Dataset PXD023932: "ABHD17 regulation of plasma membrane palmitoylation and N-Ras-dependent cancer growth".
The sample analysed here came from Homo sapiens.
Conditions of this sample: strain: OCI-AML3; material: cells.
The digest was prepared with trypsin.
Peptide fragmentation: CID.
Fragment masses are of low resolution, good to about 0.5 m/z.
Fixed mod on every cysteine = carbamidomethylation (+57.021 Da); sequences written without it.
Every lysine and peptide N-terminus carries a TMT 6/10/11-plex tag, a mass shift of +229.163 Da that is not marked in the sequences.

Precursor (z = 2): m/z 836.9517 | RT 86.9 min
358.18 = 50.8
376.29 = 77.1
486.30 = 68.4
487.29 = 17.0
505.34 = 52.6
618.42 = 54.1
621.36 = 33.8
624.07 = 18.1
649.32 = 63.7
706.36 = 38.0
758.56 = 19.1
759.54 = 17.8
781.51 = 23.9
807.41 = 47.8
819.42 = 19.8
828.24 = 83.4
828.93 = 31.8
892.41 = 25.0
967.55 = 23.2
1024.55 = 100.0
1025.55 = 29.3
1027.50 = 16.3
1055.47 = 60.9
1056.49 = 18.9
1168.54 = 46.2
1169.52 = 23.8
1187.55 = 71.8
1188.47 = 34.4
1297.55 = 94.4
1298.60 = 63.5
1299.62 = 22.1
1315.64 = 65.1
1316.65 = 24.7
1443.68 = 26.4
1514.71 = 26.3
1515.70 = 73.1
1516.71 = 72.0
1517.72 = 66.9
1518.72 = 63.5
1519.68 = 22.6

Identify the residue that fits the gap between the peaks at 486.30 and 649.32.
The peaks are 163.02 apart, matching tyrosine (Y) with residue mass 163.06.

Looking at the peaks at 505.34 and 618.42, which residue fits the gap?
Taking the difference yields 113.08, in agreement with leucine or isoleucine (L/I), residue mass 113.08.

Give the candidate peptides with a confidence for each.
QQYGEGYIEK (99%)

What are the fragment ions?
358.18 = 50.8 [b1]
376.29 = 77.1 [y1]
486.30 = 68.4 [b2]
487.29 = 17.0 [?]
505.34 = 52.6 [y2]
618.42 = 54.1 [y3]
621.36 = 33.8 [a3]
624.07 = 18.1 [?]
649.32 = 63.7 [b3]
706.36 = 38.0 [b4]
758.56 = 19.1 [?]
759.54 = 17.8 [?]
781.51 = 23.9 [y4]
807.41 = 47.8 [?]
819.42 = 19.8 [?]
828.24 = 83.4 [p-H2O++]
828.93 = 31.8 [p-NH3++]
892.41 = 25.0 [b6]
967.55 = 23.2 [y6]
1024.55 = 100.0 [y7]
1025.55 = 29.3 [y7 isotope]
1027.50 = 16.3 [a7]
1055.47 = 60.9 [b7]
1056.49 = 18.9 [b7 isotope]
1168.54 = 46.2 [b8]
1169.52 = 23.8 [b8 isotope]
1187.55 = 71.8 [y8]
1188.47 = 34.4 [y8 isotope]
1297.55 = 94.4 [b9]
1298.60 = 63.5 [b9 isotope]
1299.62 = 22.1 [?]
1315.64 = 65.1 [y9]
1316.65 = 24.7 [y9 isotope]
1443.68 = 26.4 [?]
1514.71 = 26.3 [?]
1515.70 = 73.1 [?]
1516.71 = 72.0 [?]
1517.72 = 66.9 [?]
1518.72 = 63.5 [?]
1519.68 = 22.6 [?]